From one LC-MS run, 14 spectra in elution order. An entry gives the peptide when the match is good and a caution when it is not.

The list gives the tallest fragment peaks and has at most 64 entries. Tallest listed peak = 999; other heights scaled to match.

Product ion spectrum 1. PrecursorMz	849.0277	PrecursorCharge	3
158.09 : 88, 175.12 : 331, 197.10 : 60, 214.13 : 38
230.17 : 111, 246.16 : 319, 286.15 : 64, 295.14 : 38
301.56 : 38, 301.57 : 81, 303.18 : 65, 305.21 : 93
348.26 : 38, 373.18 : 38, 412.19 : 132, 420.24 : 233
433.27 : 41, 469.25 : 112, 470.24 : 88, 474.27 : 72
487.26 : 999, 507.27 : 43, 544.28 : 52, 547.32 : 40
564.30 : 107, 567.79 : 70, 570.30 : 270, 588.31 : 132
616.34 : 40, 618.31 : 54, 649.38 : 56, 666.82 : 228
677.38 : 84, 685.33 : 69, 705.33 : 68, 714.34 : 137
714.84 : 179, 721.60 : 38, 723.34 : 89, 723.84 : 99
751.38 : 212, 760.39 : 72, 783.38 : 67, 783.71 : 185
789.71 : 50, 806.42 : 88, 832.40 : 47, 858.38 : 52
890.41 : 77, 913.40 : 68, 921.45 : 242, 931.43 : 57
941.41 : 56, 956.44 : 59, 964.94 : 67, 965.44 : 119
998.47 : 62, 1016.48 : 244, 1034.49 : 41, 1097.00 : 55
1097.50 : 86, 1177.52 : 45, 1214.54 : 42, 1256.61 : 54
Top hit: [TMTpro]-DSGLEDGRES[Phospho]PSFDT[Phospho]PSQR selected as M+1, fairly confident
Chemical formula: C92[13C]7H157N27[15N]2O45P2; Theoretical neutral mass: 2543.0539 Da; Protein's organism: Mus musculus; Neutral mass: 2544.061 Da (M+1 peak)
Ions assigned: 158.09: y1-NH3+, 175.12: y1+, 214.13: GR internal, 286.15: y2-NH3+, 303.18: y2+, 305.21: tag ion, 373.18: y3-NH3+, 420.24: b1+, 469.25: y4-H2O+, 470.24: y4-NH3+, 487.26: y4+, 507.27: b2+, 564.30: b3+, 567.79: b8++, 570.30: y5-H3PO4+, 649.38: a4+, 666.82: b10-H3PO4++, 677.38: b4+, 685.33: y6-H3PO4+, 806.42: b5+, 832.40: y7-H3PO4+, 921.45: b6+, 1016.48: y9-H3PO4+

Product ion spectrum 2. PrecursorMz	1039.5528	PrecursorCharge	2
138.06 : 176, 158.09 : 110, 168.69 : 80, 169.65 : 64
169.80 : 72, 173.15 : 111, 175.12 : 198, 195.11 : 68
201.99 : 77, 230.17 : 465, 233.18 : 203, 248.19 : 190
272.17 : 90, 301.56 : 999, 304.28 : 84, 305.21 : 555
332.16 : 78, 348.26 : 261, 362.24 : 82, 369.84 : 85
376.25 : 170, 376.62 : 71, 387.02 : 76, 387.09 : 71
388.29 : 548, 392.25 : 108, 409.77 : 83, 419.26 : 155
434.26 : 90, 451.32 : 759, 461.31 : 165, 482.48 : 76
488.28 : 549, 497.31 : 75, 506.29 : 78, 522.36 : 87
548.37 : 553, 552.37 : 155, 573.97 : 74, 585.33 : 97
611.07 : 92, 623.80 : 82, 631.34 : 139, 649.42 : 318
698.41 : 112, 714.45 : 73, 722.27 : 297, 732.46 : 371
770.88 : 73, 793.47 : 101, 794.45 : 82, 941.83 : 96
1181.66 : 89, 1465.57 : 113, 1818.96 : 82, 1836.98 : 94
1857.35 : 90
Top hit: [TMTpro]-GGS[Phospho]PLTTTQGGSPTK[TMTpro] selected as M+1, leaning; [TMTpro]-GGSPLT[Phospho]TTQGGSPTK[TMTpro] selected as M+1, doubtful
The fragments leave the site open.
Neutral mass: 2077.091 Da (M+1 peak)
Ions assigned (first sequence): 305.21: tag ion, 362.24: b1+, 419.26: b2+, 451.32: y1+, 488.28: b3-H3PO4+, 552.37: y2+, 585.33: b4-H3PO4+, 649.42: y3+, 698.41: b5-H3PO4+, 793.47: y5+

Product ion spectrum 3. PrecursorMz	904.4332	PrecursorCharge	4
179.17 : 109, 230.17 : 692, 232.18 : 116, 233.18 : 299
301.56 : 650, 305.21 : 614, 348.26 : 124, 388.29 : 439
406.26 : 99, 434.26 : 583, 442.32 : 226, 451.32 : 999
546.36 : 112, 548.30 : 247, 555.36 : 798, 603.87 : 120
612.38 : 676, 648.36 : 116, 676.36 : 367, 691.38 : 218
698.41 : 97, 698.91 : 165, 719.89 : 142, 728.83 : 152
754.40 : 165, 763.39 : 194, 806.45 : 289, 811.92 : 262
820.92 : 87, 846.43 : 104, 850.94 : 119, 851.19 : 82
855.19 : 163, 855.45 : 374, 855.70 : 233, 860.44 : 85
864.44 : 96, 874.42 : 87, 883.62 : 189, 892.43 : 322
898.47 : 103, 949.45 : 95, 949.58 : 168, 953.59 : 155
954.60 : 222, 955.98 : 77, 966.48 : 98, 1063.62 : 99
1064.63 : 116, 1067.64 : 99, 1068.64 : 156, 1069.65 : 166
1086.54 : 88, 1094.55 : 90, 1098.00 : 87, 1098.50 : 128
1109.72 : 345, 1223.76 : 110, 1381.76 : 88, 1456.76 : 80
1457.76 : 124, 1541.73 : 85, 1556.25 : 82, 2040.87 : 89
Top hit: [TMTpro]-ENQSEGK[TMTpro]GS[Phospho]DS[Phospho]DSEGDNPEK[TMTpro]K[TMTpro] selected as M+1, leaning; [TMTpro]-ENQSEGK[TMTpro]GS[Phospho]DSDS[Phospho]EGDNPEK[TMTpro]K[TMTpro] selected as M+1, doubtful
The fragments leave the site open.
Protein's organism: Mus musculus; Neutral mass: 3613.704 Da (M+1 peak)
Ions assigned (first sequence): 305.21: tag ion, 406.26: a1+, 434.26: b1+, 442.32: y2++, 451.32: y1+, 546.36: y4-H2O++, 548.30: b2+, 555.36: y4++, 603.87: y5-NH3++, 612.38: y5++, 648.36: a3+, 676.36: b3+, 691.38: b7++, 698.41: y7++, 698.91: y7++ isotope, 719.89: b8++, 754.40: b9-H3PO4++, 763.39: b4+, 806.45: y9++, 811.92: b10-H3PO4++, 855.45: y10-NH3++, 864.44: a5+, 874.42: b5-H2O+, 883.62: y2+, 892.43: b5+, 898.47: y11-H3PO4++, 949.45: b6+, 955.98: y12-H3PO4++, 1109.72: y4+, 1223.76: y5+, 1381.76: b7+, 1541.73: y20-H3PO4++

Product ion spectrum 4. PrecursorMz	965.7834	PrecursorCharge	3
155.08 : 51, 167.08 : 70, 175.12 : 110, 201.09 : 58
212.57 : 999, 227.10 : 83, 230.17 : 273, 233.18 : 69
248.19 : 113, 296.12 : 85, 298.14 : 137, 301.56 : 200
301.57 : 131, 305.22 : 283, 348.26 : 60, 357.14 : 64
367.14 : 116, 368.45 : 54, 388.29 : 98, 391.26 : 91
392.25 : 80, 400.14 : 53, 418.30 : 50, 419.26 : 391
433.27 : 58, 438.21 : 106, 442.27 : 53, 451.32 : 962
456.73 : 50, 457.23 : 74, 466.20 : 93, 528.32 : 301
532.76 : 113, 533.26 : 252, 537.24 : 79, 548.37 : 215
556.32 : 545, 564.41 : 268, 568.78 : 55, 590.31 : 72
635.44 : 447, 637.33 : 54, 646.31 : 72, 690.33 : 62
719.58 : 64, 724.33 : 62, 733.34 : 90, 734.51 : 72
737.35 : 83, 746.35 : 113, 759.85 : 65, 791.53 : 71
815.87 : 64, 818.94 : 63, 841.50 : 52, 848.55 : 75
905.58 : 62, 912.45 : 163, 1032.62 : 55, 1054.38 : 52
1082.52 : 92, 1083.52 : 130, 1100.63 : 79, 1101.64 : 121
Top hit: [TMTpro]-NHPGSDTS[Phospho]PEAEAS[Phospho]SGGGGVALK[TMTpro] selected as M+2, tentative; [TMTpro]-NHPGSDTS[Phospho]PEAEASS[Phospho]GGGGVALK[TMTpro] selected as M+2, doubtful; [TMTpro]-NHPGSDT[Phospho]SPEAEAS[Phospho]SGGGGVALK[TMTpro] selected as M+2, doubtful; [TMTpro]-NHPGSDT[Phospho]SPEAEASS[Phospho]GGGGVALK[TMTpro] selected as M+2, doubtful
The fragments leave the site open.
Protein's organism: Mus musculus; Neutral mass: 2894.328 Da (M+2 peak)
Ions assigned (first sequence): 298.14: PEA internal, 305.22: tag ion, 357.14: PGSD internal, 391.26: a1+, 419.26: b1+, 451.32: y1+, 456.73: b6++, 457.23: b6++ isotope, 528.32: a2+, 556.32: b2+, 564.41: y2+, 635.44: y3+, 690.33: b11-H3PO4++, 734.51: y4+, 791.53: y5+, 848.55: y6+, 905.58: y7+, 912.45: b6+, 1082.52: b8-H3PO4+, 1083.52: b8-H3PO4+ isotope

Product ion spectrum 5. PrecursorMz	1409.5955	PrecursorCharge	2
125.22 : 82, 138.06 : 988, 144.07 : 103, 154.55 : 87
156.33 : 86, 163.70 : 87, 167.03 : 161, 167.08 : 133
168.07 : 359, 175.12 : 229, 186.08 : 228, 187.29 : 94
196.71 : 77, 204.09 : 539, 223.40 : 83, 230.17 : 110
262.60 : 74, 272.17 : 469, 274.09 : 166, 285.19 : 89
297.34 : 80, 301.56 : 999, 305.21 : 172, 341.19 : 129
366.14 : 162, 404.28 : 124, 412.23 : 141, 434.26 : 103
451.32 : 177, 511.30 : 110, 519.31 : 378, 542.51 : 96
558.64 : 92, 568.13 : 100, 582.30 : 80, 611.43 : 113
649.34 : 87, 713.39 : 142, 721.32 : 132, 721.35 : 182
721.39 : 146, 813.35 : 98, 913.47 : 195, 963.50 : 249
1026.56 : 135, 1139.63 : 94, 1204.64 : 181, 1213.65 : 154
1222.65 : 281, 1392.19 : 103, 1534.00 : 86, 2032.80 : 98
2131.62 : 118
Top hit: [TMTpro]-VDHGAEIITQS[Phospho]PS[Phospho]RS[Phospho]SVAS[Phospho]PR, doubtful; [TMTpro]-VDHGAEIITQS[Phospho]PSRS[Phospho]S[Phospho]VAS[Phospho]PR, doubtful; [TMTpro]-VDHGAEIITQS[Phospho]PS[Phospho]RSS[Phospho]VAS[Phospho]PR, doubtful; [TMTpro]-VDHGAEIIT[Phospho]QS[Phospho]PS[Phospho]RSSVAS[Phospho]PR, doubtful
The fragments leave the site open.
Neutral mass: 2817.176 Da
Ions assigned (first sequence): 175.12: y1+, 272.17: y2+, 305.21: tag ion, 341.19: y3-H3PO4+, 404.28: b1+, 412.23: y4-H3PO4+, 511.30: y5-H3PO4+, 519.31: b2+, 713.39: b4+, 913.47: b6+, 1026.56: b7+, 1139.63: b8+

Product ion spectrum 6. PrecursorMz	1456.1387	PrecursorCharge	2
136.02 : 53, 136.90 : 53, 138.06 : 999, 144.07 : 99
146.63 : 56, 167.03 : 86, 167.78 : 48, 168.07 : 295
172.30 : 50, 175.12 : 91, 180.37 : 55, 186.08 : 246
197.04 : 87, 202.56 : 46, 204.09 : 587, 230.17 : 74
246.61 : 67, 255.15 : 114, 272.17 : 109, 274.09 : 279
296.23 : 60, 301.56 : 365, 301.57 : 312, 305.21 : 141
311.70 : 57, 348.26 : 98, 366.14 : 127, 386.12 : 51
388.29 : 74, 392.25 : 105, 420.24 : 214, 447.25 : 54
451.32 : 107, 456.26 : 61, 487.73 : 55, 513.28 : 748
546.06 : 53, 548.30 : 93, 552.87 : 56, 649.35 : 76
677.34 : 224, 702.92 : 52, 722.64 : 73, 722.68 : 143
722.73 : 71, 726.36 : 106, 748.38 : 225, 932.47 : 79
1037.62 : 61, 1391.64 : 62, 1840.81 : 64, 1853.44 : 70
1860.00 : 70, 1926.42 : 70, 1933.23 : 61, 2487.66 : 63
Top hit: [TMTpro]-DQEAPSPEALPS[Phospho]PGQES[Phospho]PDGPSPR selected as M+2, leaning
Neutral mass: 2910.263 Da (M+2 peak)
Ions assigned: 175.12: y1+, 255.15: y2-NH3+, 272.17: y2+, 305.21: tag ion, 392.25: a1+, 420.24: b1+, 456.26: y4+, 513.28: y5+, 548.30: b2+, 649.35: a3+, 677.34: b3+, 748.38: b4+, 932.47: b6+

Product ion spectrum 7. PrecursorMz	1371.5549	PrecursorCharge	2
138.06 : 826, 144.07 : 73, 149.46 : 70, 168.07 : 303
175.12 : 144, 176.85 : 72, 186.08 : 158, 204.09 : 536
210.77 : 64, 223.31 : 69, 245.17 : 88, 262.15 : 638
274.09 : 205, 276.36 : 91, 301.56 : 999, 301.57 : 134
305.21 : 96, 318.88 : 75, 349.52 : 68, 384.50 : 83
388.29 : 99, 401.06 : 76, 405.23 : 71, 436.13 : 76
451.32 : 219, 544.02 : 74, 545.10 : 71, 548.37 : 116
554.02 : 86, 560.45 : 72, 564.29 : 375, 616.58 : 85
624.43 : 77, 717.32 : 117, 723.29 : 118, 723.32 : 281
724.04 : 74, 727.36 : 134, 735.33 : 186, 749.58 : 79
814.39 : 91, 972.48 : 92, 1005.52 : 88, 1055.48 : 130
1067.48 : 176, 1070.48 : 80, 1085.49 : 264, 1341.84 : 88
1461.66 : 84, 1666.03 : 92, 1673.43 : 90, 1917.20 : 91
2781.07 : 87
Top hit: [TMTpro]-GSDYSWS[Phospho]Y[Phospho]QTPPSSPSSSN[Deamidated]SR, leaning
Neutral mass: 2741.095 Da
Ions assigned: 175.12: y1+, 262.15: y2+, 305.21: tag ion, 564.29: b3+, 717.32: y7-H2O+, 727.36: b4+, 735.33: y7+, 814.39: b5+, 1085.49: y11-H2O+

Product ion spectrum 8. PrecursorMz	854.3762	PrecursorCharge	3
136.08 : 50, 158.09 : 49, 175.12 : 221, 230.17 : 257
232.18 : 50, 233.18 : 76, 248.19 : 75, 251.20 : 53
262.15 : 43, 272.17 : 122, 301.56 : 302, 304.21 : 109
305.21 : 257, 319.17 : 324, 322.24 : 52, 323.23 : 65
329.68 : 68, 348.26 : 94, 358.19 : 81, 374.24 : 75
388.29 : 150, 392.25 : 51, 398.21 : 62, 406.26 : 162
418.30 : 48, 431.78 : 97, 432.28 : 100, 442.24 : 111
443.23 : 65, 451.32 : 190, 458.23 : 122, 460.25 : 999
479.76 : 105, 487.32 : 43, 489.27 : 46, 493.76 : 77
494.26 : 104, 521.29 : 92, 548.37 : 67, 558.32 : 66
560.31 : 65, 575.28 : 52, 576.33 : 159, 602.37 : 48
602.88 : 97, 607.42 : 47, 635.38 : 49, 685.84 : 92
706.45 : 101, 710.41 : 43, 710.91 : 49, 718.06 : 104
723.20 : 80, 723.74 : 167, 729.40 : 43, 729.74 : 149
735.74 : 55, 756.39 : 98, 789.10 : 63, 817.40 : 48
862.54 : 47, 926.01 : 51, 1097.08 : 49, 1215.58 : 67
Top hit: [TMTpro]-RSSSY[Phospho]HVS[Phospho]M[Oxidation]DLLEDPTSR selected as M+1, tentative; [TMTpro]-RSSS[Phospho]Y[Phospho]HVSM[Oxidation]DLLEDPTSR selected as M+1, doubtful
The fragments leave the site open.
Neutral mass: 2560.107 Da (M+1 peak)
Ions assigned (first sequence): 136.08: immonium Y, 158.09: y1-NH3+, 175.12: y1+, 262.15: y2+, 305.21: tag ion, 442.24: y4-H2O+, 443.23: y4-NH3+, 460.25: y4+, 575.28: y5+, 635.38: b3+, 817.40: y7+

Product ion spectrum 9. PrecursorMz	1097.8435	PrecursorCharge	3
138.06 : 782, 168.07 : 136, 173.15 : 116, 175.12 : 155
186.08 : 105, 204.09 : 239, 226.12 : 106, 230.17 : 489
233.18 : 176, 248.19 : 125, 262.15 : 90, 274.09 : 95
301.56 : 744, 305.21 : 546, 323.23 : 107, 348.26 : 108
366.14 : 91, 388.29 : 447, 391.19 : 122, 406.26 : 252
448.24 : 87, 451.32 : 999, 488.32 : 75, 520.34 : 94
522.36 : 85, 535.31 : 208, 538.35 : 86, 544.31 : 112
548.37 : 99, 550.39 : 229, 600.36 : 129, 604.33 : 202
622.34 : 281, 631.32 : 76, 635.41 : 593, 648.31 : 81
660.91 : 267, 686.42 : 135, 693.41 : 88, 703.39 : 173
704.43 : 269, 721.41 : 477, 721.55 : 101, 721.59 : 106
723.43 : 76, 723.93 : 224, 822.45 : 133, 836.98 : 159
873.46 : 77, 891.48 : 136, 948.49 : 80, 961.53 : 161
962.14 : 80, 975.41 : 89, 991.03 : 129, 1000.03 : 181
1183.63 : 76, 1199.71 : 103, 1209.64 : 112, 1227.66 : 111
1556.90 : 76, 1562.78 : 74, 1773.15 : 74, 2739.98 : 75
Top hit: [TMTpro]-TESVTS[Phospho]GPLS[Phospho]PEGS[Phospho]PSK[TMTpro]S[Phospho]PSK[TMTpro], fairly confident
Chemical formula: C110[13C]21H222N26[15N]6O56P4; Theoretical neutral mass: 3290.4985 Da; Precursor mass error: +3.1 ppm; Protein's organism: Mus musculus; Neutral mass: 3290.509 Da
Ions assigned: 305.21: tag ion, 406.26: b1+, 451.32: y1+, 520.34: y2-H2O+, 535.31: b2+, 538.35: y2+, 604.33: b3-H2O+, 622.34: b3+, 635.41: y3+, 660.91: y7-H3PO4++, 693.41: a4+, 703.39: b4-H2O+, 704.43: y4-H3PO4+, 721.41: b4+, 822.45: b5+, 891.48: b6-H3PO4+, 948.49: b7-H3PO4+

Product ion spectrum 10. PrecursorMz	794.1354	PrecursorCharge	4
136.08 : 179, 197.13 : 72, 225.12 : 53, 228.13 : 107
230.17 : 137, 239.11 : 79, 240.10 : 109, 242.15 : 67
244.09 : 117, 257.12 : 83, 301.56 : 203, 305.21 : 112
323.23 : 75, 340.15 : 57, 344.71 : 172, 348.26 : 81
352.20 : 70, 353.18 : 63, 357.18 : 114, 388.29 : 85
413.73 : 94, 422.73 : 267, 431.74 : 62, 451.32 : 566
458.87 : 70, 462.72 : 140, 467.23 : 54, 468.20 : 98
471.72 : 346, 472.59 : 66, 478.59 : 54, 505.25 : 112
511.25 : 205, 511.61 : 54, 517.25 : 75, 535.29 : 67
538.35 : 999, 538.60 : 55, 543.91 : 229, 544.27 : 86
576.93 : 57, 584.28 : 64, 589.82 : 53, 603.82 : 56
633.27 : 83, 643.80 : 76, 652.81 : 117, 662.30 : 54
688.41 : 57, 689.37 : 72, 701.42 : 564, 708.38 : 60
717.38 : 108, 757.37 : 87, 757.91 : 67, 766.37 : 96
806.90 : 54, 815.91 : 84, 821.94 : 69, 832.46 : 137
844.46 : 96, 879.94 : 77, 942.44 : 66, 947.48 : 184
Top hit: [TMTpro]-ARSS[Phospho]SS[Phospho]PQHLNVQQLQDMYSK[TMTpro] selected as M+1, tentative; [TMTpro]-ARS[Phospho]SSS[Phospho]PQHLNVQQLQDMYSK[TMTpro] selected as M+1, doubtful; [TMTpro]-ARSS[Phospho]S[Phospho]SPQHLNVQQLQDMYSK[TMTpro] selected as M+1, doubtful
The fragments leave the site open.
Protein's organism: Mus musculus; Neutral mass: 3172.512 Da (M+1 peak)
Ions assigned (first sequence): 136.08: immonium Y, 228.13: LN internal, 242.15: QL internal, 244.09: QD internal, 257.12: QQ internal, 305.21: tag ion, 344.71: b4-H3PO4++, 348.26: a1+, 357.18: LQD internal, 451.32: y1+, 468.20: b9+++, 471.72: b6-H3PO4++, 538.35: y2+, 543.91: b11+++, 576.93: b12+++, 584.28: b8-H3PO4++, 633.27: b8++, 652.81: b9-H3PO4++, 662.30: b14+++, 688.41: b4-H3PO4+, 689.37: PQHLNV internal, 701.42: y3+, 766.37: b11-H3PO4++, 815.91: b12-H3PO4++, 832.46: y4+, 879.94: b13-H3PO4++, 942.44: b6-H3PO4+, 947.48: y5+

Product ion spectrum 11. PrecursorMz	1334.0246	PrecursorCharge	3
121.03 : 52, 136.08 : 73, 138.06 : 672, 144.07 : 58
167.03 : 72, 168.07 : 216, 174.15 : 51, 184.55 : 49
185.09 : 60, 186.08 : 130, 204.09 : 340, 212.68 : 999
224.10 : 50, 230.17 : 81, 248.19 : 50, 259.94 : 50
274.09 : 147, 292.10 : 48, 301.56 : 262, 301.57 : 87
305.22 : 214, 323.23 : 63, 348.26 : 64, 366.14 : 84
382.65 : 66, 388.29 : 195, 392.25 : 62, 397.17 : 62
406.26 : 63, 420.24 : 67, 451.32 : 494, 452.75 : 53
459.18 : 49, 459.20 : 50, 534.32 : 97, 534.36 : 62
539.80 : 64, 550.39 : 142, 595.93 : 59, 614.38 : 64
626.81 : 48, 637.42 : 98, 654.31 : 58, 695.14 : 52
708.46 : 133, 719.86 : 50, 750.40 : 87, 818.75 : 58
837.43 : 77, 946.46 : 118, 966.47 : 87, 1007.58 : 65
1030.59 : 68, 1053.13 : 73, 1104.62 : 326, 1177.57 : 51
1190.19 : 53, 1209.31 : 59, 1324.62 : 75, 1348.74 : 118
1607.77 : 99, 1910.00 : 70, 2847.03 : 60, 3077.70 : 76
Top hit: [TMTpro]-TQSESETQESLT[Phospho]PSEVTK[TMTpro]PFPPSDASVK[TMTpro] selected as M+1, tentative; [TMTpro]-TQSESETQES[Phospho]LTPSEVTK[TMTpro]PFPPSDASVK[TMTpro] selected as M+1, doubtful; [TMTpro]-TQSESETQESLTPS[Phospho]EVTK[TMTpro]PFPPSDASVK[TMTpro] selected as M+1, doubtful; [TMTpro]-TQSESETQESLTPSEVT[Phospho]K[TMTpro]PFPPSDASVK[TMTpro] selected as M+1, doubtful
The fragments leave the site open.
Protein's organism: Mus musculus; Neutral mass: 3999.052 Da (M+1 peak)
Ions assigned (first sequence): 305.22: tag ion, 397.17: PPSD internal, 406.26: b1+, 451.32: y1+, 534.32: b2+, 550.39: y2+, 637.42: y3+, 708.46: y4+, 750.40: b4+, 837.43: b5+, 966.47: b6+, 1007.58: y7+, 1104.62: y8+, 1177.57: b8-H2O+, 1324.62: b9+, 1348.74: y10+, 1607.77: b12-H3PO4+

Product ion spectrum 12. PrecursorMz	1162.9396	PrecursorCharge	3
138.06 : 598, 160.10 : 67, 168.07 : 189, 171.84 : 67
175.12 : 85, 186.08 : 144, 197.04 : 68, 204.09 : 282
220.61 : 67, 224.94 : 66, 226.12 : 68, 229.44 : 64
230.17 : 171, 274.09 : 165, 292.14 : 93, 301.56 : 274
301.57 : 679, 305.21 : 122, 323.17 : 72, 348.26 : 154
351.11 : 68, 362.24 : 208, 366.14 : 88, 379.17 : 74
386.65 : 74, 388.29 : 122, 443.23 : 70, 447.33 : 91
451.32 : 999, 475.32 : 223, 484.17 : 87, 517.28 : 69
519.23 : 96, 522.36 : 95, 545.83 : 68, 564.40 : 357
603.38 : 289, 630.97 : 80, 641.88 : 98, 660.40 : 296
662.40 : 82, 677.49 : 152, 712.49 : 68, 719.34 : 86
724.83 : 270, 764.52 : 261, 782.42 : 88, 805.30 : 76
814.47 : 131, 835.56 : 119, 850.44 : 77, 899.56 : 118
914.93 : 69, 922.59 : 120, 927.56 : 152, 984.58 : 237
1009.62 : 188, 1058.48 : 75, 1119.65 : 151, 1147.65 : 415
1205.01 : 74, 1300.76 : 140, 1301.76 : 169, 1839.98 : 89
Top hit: [TMTpro]-GLQGPGLGYPTS[Phospho]STEDLQPGHSSASLIK[TMTpro] selected as M+1, doubtful; [TMTpro]-GLQGPGLGYPTSS[Phospho]TEDLQPGHSSASLIK[TMTpro] selected as M+1, doubtful; [TMTpro]-GLQGPGLGYPT[Phospho]SSTEDLQPGHSSASLIK[TMTpro] selected as M+1, doubtful; [TMTpro]-GLQGPGLGYPTSST[Phospho]EDLQPGHSSASLIK[TMTpro] selected as M+1, doubtful
The fragments leave the site open.
Neutral mass: 3485.797 Da (M+1 peak)
Ions assigned (first sequence): 226.12: QP internal, 292.14: PGH internal, 305.21: tag ion, 362.24: b1+, 379.17: PGHS internal, 447.33: a2+, 451.32: y1+, 475.32: b2+, 564.40: y2+, 603.38: b3+, 641.88: y10-H2O++, 660.40: b4+, 677.49: y3+, 764.52: y4+, 814.47: b6+, 835.56: y5+, 899.56: a7+, 922.59: y6+, 927.56: b7+, 984.58: b8+, 1009.62: y7+, 1119.65: a9+, 1147.65: b9+, 1300.76: y10+, 1301.76: y10+ isotope

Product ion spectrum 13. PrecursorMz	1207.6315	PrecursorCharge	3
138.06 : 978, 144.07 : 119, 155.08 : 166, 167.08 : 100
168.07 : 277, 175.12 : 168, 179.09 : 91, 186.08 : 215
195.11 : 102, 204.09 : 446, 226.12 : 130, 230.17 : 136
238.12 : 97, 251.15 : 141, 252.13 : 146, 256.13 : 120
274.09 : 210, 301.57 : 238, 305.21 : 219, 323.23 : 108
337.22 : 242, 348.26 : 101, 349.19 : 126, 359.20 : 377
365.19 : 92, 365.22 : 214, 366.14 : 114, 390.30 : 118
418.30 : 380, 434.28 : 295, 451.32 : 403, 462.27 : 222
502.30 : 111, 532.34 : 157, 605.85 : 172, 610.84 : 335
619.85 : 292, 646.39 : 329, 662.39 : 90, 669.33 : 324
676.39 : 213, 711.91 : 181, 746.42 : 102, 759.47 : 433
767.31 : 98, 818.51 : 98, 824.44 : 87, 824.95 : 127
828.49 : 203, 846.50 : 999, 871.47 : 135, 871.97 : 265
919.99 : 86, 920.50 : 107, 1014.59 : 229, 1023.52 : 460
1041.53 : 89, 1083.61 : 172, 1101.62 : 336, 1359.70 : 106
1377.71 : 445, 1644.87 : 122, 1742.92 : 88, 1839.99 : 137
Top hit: [TMTpro]-LNNLSPASHLASSSPPPGLPSGLPSGLPSGS[Phospho]PSR selected as M+1, leaning; [TMTpro]-LNNLSPASHLASSSPPPGLPSGLPSGLPS[Phospho]GSPSR selected as M+1, doubtful
The fragments leave the site open.
Protein's organism: Mus musculus; Neutral mass: 3619.873 Da (M+1 peak)
Ions assigned (first sequence): 155.08: PG internal, 175.12: y1+, 195.11: PP internal, 238.12: SPA-H2O internal, 251.15: HL internal, 252.13: PPG internal, 256.13: SPA internal, 305.21: tag ion, 349.19: PPPG internal, 359.20: y3+, 365.22: PPGL internal, 390.30: a1+, 418.30: b1+, 462.27: PPPGL internal, 532.34: b2+, 610.84: b9-H2O++, 619.85: b9++, 646.39: b3+, 669.33: y7-H3PO4+, 676.39: b10++, 711.91: b11++, 746.42: b12-H2O++, 759.47: b4+, 767.31: y7+, 818.51: a5+, 828.49: b5-H2O+, 846.50: b5+, 871.47: y19-H3PO4++, 871.97: y19-H3PO4++ isotope, 919.99: y20-H3PO4++, 920.50: y20-H3PO4++ isotope, 1014.59: b7+, 1023.52: y11-H3PO4+, 1083.61: b8-H2O+, 1101.62: b8+, 1377.71: y15-H3PO4+, 1644.87: y18-H3PO4+

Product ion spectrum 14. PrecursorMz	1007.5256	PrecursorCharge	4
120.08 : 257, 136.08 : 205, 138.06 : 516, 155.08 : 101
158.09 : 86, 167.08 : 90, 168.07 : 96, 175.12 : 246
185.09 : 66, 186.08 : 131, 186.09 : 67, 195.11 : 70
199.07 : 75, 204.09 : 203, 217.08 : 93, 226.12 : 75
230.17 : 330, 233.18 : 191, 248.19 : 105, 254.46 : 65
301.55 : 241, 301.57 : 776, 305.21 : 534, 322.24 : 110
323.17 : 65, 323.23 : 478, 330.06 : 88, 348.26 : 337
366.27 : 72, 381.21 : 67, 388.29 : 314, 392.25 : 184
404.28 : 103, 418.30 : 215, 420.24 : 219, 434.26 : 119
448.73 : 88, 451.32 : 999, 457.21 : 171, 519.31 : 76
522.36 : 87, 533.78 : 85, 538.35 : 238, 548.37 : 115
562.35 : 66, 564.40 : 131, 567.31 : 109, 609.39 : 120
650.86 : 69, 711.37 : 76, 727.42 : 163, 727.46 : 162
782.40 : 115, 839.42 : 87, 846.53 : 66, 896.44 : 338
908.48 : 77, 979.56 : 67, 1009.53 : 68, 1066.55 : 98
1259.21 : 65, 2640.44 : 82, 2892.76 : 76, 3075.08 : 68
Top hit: no confident match
Neutral mass: 4026.073 Da

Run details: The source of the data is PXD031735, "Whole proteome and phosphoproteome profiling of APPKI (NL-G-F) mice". Species: Mus musculus. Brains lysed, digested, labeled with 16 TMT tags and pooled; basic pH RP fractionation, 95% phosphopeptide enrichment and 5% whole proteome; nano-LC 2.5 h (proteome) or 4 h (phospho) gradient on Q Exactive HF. Sample conditions: material: brain. The protein sample was treated with trypsin for digestion. Spectra were recorded on Q Exactive HF using HCD fragmentation.